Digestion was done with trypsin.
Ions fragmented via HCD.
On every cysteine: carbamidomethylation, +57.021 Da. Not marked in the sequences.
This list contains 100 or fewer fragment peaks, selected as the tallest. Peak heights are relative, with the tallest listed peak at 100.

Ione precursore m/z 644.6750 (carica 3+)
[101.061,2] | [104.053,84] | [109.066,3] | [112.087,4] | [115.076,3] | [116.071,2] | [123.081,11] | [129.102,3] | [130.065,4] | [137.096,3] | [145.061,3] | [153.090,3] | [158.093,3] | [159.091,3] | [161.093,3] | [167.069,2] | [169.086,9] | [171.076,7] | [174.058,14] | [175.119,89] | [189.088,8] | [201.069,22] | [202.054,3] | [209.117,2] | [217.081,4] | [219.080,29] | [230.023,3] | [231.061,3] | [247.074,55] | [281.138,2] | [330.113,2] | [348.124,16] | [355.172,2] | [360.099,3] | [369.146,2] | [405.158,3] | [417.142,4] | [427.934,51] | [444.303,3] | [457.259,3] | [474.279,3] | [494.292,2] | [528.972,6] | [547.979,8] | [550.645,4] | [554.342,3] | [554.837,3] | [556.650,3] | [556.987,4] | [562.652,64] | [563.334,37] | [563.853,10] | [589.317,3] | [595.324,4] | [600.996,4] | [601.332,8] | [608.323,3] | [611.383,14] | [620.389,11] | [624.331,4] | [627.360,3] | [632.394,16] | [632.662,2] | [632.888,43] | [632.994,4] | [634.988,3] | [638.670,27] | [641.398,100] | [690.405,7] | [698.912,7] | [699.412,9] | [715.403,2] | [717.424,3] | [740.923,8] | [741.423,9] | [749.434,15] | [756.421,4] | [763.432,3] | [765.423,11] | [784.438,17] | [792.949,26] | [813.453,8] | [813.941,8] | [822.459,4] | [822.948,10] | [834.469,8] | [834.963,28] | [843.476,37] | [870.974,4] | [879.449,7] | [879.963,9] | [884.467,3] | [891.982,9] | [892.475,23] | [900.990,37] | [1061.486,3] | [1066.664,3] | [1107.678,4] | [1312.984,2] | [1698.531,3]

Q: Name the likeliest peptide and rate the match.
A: {"MDTSTDPVRVLSWLRR": "confident"}

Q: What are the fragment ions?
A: 641.398 y10^2, 175.119 y1, 104.053 immonium M, 562.652 y14^3, 247.074 b2, 632.888 y10-NH3^2, 900.990 y15^2, 843.476 y14^2, 219.080 a2, 834.963 y14-NH3^2, 638.670 precursor-H2O^3, 792.949 y13^2, 892.475 y15-NH3^2, 784.438 y13-NH3^2, 632.394 y10-H2O^2, 348.124 b3, 749.434 y12^2, 699.412 y11^2 13C, 741.423 y12-NH3^2 13C, 891.982 y15-H2O^2, 740.923 y12-NH3^2, 189.088 int TS, 834.469 y14-H2O^2, 171.076 int TS-H2O, 698.912 y11^2, 879.449 b15^2, 690.405 y11-NH3^2, 528.972 y13^3, 217.081 int DT, 112.087 immonium R-NH3, 417.142 b4-H2O, 600.996 y15^3, 158.093 y1-NH3, 159.091 immonium W, 161.093 int TS-CO, 444.303 y3, 330.113 b3-H2O